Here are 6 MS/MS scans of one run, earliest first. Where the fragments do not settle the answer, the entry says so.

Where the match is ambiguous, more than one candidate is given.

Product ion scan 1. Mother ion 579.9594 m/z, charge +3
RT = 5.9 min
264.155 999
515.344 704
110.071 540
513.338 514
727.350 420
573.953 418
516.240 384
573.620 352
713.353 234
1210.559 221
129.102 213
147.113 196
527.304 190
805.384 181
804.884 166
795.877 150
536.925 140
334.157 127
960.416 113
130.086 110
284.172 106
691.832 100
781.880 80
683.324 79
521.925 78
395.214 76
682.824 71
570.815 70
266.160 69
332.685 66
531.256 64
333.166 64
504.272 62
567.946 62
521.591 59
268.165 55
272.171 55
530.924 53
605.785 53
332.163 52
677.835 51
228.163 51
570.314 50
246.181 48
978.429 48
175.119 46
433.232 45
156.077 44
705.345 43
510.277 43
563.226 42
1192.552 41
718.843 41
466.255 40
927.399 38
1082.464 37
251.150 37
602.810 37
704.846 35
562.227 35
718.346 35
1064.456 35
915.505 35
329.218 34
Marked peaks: 264.155 is b4++, 110.071 is imm. H, 727.350 is b12++, 573.953 is p-NH3+++, 573.620 is p-H2O+++, 1210.559 is y10, 129.102 is y1-H2O, 147.113 is y1, 527.304 is b4, 795.877 is b13++, 960.416 is y8, 130.086 is y1-NH3, 284.172 is y2, 691.832 is b11++, 781.880 is y13-H2O++, 683.324 is b11-NH3++, 682.824 is b11-H2O++, 266.160 is y2-H2O, 332.685 is b5++, 504.272 is b8++, 605.785 is y10++, 510.277 is b4-NH3, 1192.552 is y10-H2O, 718.843 is b12-NH3++, 251.150 is int HL, 718.346 is b12-H2O++
Suggested sequence: RRVDHLTEQC[Carbamidomethyl]SAHK as its M+1 isotope (prob. 0.99)
Intensity explained: 55%; Observed mass: 1736.856 Da (M+1 peak)

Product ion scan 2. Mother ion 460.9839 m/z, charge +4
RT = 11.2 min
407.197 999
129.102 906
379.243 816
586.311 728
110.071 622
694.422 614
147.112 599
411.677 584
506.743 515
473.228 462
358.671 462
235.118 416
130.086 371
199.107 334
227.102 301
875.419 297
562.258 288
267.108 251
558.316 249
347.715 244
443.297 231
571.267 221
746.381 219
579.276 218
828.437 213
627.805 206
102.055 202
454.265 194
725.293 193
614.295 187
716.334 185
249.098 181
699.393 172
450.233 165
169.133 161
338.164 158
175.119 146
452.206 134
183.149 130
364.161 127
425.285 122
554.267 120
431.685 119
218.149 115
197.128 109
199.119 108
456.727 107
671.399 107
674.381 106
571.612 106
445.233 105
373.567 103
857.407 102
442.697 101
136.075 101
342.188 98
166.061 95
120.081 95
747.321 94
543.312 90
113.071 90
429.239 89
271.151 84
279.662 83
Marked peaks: 129.102 is y1-H2O, 586.311 is b5, 110.071 is imm. H, 147.112 is y1, 506.743 is y9++, 473.228 is b4, 130.086 is y1-NH3, 875.419 is y8, 562.258 is y10-H2O++, 558.316 is a5, 571.267 is y10++, 746.381 is y7, 828.437 is b7, 627.805 is y11++, 102.055 is imm. E, 699.393 is b6, 338.164 is y9+++, 671.399 is a6, 445.233 is a4, 857.407 is y8-H2O, 342.188 is b3
Suggested sequence: QRGMIIEHEGDRPSSK as its M+1 isotope (prob. 0.99)
Intensity explained: 42%; Observed mass: 1839.906 Da (M+1 peak)

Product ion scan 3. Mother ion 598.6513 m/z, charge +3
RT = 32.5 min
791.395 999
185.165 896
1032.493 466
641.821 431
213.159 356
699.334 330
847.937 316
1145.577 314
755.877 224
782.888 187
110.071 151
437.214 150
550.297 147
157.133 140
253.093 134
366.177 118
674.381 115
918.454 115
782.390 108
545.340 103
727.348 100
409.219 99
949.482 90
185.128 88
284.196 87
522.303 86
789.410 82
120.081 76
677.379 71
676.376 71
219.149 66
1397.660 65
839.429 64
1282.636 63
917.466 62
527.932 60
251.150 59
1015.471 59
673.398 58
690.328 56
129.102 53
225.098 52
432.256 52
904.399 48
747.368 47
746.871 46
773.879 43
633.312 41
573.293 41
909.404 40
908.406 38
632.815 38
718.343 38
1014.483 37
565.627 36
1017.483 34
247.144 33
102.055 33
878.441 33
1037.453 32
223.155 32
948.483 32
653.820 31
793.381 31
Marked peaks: 791.395 is y13++, 185.165 is a2, 1032.493 is y8, 641.821 is y10++, 213.159 is b2, 699.334 is y11++, 847.937 is y14++, 1145.577 is y9, 755.877 is y12++, 782.888 is y13-NH3++, 110.071 is imm. H, 437.214 is int AIDH, 157.133 is int LA-CO, 253.093 is int DH, 366.177 is int IDH, 674.381 is y5, 918.454 is y7, 782.390 is y13-H2O++, 545.340 is y4, 185.128 is int LA, 284.196 is b3, 789.410 is y6, 1397.660 is y11, 839.429 is y14-NH3++, 1282.636 is y10, 527.932 is y13+++, 251.150 is int HL, 1015.471 is y8-NH3, 690.328 is y11-H2O++, 129.102 is y1-H2O, 225.098 is int DH-CO, 432.256 is y3, 747.368 is y12-NH3++, 746.871 is y12-H2O++, 633.312 is y10-NH3++, 573.293 is y9++, 632.815 is y10-H2O++, 1014.483 is y8-H2O, 565.627 is y14+++, 102.055 is imm. E, 223.155 is int HL-CO
Suggested sequence: VLAIDHLNEDQ[Deamidated]LREK (prob. 0.95)
Precursor error: +0.1 ppm; Intensity explained: 83%; Observed mass: 1792.932 Da

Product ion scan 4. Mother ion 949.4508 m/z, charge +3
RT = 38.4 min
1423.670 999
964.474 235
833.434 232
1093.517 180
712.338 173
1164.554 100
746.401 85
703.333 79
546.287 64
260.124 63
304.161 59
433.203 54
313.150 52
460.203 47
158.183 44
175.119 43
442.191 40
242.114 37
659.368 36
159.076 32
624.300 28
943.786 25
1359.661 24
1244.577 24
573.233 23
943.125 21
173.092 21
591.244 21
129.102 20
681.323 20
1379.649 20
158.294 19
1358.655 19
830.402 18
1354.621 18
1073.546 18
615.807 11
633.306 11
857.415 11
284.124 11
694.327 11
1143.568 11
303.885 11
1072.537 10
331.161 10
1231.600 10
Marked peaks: 175.119 is y1, 1359.661 is y11, 1244.577 is b12, 943.125 is p-H2O+++, 1073.546 is y8 13C, 615.807 is y10++, 857.415 is y6, 1143.568 is y9, 1072.537 is y8
Suggested sequence: VAADGESREESLIQ[Deamidated]ESASKEQYYVR as its M+1 isotope (prob. 0.70); else VAADGESREESLIQESASKEQYYVR as its M+2 isotope (prob. 0.20)
Observed mass: 2845.331 Da (M+1 peak)

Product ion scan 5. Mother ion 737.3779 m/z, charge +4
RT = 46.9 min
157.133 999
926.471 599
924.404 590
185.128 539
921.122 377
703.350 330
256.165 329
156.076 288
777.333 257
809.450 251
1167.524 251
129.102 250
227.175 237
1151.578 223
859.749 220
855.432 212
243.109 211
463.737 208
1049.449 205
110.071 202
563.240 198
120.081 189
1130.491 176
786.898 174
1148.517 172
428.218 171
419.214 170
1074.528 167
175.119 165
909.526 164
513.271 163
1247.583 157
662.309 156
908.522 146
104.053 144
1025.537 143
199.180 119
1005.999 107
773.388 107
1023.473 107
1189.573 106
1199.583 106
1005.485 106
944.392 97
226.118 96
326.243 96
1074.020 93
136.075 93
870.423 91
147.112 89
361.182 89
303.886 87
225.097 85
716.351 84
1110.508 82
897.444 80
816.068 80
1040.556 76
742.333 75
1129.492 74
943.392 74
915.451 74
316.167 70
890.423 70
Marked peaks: 157.133 is a2, 185.128 is b2, 921.122 is y24+++, 256.165 is b3, 156.076 is y1, 859.749 is y22+++, 855.432 is y14++, 243.109 is y2, 110.071 is imm. H, 786.898 is y13++, 1074.528 is y18++ 13C, 104.053 is imm. M, 1199.583 is y10, 1005.485 is y17++, 1074.020 is y18++, 136.075 is imm. Y, 870.423 is y7, 225.097 is y2-H2O, 716.351 is y18+++, 897.444 is y23+++, 816.068 is y21+++, 742.333 is y6, 316.167 is int AIM
Suggested sequence: AIAIMEVAHGKDHPYISEIKQEIESH as its M+1 isotope (prob. 0.99)
Intensity explained: 40%; Observed mass: 2945.482 Da (M+1 peak)

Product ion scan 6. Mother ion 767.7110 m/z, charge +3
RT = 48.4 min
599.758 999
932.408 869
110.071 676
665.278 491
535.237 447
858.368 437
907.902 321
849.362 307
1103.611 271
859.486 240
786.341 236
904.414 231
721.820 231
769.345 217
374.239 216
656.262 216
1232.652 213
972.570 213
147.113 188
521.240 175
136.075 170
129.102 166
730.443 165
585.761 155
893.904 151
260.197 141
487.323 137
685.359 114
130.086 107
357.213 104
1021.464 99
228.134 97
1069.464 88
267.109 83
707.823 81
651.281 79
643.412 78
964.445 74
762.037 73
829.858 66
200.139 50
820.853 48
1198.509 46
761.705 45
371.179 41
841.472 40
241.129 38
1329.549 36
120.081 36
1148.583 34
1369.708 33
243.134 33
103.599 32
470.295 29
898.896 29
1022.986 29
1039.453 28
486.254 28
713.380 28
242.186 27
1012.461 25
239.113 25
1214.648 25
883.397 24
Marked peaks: 599.758 is b10++, 932.408 is b8, 110.071 is imm. H, 665.278 is b11++, 535.237 is b9++, 858.368 is b15++, 907.902 is b16++, 849.362 is b15-H2O++, 1103.611 is y10, 859.486 is y8, 786.341 is b13++, 904.414 is a8, 721.820 is b12++, 769.345 is b7, 374.239 is y3, 656.262 is b6, 1232.652 is y11, 972.570 is y9, 147.113 is y1, 136.075 is imm. Y, 129.102 is y1-H2O, 730.443 is y7, 260.197 is y2, 487.323 is y4, 685.359 is y12++, 130.086 is y1-NH3, 357.213 is y3-NH3, 1021.464 is b18++, 228.134 is int IN, 1069.464 is b9, 267.109 is int HE, 643.412 is y6, 964.445 is b17++, 762.037 is p-NH3+++, 829.858 is b14++, 200.139 is int IN-CO, 820.853 is b14-H2O++, 1198.509 is b10, 761.705 is p-H2O+++, 841.472 is y8-H2O, 241.129 is b2-NH3, 1329.549 is b11, 1369.708 is y12, 243.134 is int IE, 470.295 is y4-NH3, 898.896 is b16-H2O++, 242.186 is y2-H2O, 1012.461 is b18-H2O++, 239.113 is int HE-CO, 1214.648 is y11-H2O
Suggested sequence: TREGN[Ammonia-loss]DLYHEMIESGVINLK (prob. 0.65)
Observed mass: 2300.111 Da

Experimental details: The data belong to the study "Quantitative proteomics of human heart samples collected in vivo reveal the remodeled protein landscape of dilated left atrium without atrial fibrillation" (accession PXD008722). Species: Homo sapiens. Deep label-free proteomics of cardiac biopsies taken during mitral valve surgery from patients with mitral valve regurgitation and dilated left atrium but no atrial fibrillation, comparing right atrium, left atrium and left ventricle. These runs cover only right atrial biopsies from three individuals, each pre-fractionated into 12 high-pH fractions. Conditions of this sample: material: right atrium biopsy; clinical group: mitral valve regurgitation; fraction: 8. enzyme=trypsin. The measurements used Q Exactive as the mass spectrometer and HCD for fragmentation.